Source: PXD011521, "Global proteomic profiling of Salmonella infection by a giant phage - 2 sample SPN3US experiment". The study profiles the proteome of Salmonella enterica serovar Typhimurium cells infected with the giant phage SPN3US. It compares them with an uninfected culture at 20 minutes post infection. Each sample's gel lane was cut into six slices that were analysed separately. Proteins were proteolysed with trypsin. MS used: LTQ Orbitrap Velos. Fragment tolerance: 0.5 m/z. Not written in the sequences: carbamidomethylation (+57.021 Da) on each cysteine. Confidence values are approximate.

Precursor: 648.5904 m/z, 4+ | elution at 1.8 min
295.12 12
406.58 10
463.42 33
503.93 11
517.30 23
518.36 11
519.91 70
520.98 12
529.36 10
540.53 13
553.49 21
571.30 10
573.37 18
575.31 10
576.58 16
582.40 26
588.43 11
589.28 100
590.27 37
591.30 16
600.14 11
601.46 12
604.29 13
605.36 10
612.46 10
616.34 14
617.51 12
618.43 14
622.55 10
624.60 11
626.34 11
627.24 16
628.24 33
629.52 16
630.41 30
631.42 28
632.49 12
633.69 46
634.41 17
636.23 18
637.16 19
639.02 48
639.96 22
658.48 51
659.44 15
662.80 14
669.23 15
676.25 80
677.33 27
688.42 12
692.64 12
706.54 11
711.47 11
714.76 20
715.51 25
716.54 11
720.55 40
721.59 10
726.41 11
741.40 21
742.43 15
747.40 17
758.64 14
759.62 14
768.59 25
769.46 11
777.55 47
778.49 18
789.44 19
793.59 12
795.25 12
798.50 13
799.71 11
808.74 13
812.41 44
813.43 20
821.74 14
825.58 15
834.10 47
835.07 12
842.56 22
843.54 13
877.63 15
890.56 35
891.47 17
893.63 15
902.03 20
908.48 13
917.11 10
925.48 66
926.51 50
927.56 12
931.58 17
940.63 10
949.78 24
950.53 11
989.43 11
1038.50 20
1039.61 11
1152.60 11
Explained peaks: 589.28 is y5, 676.25 is y6, 925.48 is b9, 658.48 is b12(2+), 926.51 is b9+i, 639.02 is y12(2+), 777.55 is y14(2+), 834.10 is y15(2+), 812.41 is b8, 720.55 is y13(2+), 590.27 is y5+i, 890.56 is y16(2+) or y8, 463.42 is b9(2+), 628.24 is b6, 677.33 is y6+i, 741.40 is b7, 813.43 is b8+i, 1038.50 is b10, 902.03 is b17(2+), 789.44 is y7, 758.64 is b14(2+), 908.48 is b9-17, 1039.61 is b10+i, 1152.60 is b11, 989.43 is y9, 571.30 is y5-18
Proposed peptide: LGVENDIALLNYLSSVTLSPTDKE
Confidence in the match: confident, 99%
Modifications: none | Chemical formula: C114H187N27O41 | Calculated monoisotopic mass: 2590.3378 Da | Mass error: -2.0 ppm | Bond coverage: 12 of 23 | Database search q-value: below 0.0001 | Measured neutral mass: 2590.332 Da